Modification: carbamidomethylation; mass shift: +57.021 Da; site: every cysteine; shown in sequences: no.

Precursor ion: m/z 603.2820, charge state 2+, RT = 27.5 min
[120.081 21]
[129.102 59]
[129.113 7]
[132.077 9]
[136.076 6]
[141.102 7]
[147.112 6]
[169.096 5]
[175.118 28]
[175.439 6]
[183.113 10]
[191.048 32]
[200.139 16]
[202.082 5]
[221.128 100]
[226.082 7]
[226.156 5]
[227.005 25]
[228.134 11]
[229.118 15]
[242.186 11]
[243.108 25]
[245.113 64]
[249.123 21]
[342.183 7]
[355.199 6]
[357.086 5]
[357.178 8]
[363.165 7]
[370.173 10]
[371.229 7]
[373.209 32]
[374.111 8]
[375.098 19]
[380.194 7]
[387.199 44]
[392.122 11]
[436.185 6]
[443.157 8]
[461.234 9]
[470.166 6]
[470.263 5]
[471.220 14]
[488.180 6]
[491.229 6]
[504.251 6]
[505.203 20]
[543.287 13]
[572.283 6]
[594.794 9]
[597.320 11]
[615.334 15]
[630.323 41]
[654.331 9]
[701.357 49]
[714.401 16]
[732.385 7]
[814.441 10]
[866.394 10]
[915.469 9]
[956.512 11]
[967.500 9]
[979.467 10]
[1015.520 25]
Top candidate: [+43.0058]-M[+15.9949]SNLASGVPDR, probability 0.90
Mods: carbamylation on the N-terminus and oxidation on M1
Matched intensity: 32%
Bonds covered: 7 of 10
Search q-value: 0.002
Observed mass: 1204.549 Da
Fragment annotation: 175.118: y_1 | 387.199: y_3 | 543.287: y_5 | 630.323: y_6 | 701.357: y_7 | 814.441: y_8 | 1015.520: y_10 | 191.048: b_1 | 392.122: b_3 | 505.203: b_4 | 370.173: y_3-NH3 | 374.111: b_3-H2O | 375.098: b_3-NH3 | 488.180: b_4-NH3 | 129.113: imm R

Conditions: The sample was taken from Homo sapiens. 293T cells transfected with Flag-Vector or Flag-POLD1 for 24 h, anti-Flag IP; on-bead SDC/TCEP/CAA reduction, alkylation and elution, trypsin digestion, desalting; Orbitrap Exploris 480 LC-MS, MaxQuant MaxLFQ label-free quantification. Sample details: strain: HEK 293T; material: cells; extract: anti-Flag immunoprecipitate. Cleavage enzyme: trypsin. Run on Orbitrap Exploris 480, fragmented with HCD.